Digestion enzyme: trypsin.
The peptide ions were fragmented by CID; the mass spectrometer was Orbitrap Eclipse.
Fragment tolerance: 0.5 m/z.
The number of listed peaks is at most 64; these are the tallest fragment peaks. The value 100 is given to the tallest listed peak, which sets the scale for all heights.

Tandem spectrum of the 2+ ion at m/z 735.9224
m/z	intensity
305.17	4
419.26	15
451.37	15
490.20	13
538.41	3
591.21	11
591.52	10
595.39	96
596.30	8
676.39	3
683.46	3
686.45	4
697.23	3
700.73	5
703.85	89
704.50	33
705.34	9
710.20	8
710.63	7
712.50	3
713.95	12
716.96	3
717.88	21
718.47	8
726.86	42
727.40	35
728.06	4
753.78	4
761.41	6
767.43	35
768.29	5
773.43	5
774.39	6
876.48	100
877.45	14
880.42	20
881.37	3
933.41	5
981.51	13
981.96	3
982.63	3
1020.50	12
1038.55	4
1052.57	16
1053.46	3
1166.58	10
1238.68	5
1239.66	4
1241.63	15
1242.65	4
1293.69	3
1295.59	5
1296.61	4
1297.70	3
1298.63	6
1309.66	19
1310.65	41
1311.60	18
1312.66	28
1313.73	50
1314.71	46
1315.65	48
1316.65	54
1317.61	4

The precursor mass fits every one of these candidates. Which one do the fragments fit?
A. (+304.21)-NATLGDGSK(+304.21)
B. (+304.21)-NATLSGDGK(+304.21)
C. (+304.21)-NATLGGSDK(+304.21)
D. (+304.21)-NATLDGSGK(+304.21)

Best fit: A

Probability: 0.99
Ions assigned: b_1 = 419.26; y_1 = 451.37; b_2 = 490.20; y_2 = 538.41; b_3 = 591.21; y_3 = 595.39; y_3 iso1 = 596.30; a_4 = 676.39; b_4-18 = 686.45; b_4 = 704.50; b_4 iso1 = 705.34; prec-18^2 = 726.86; b_5 = 761.41; y_5 = 767.43; y_5 iso1 = 768.29; b_6 = 876.48; b_6 iso1 = 877.45; y_6 = 880.42; y_6 iso1 = 881.37; b_7 = 933.41; y_7 = 981.51; b_8 = 1020.50; y_8 = 1052.57; y_8 iso1 = 1053.46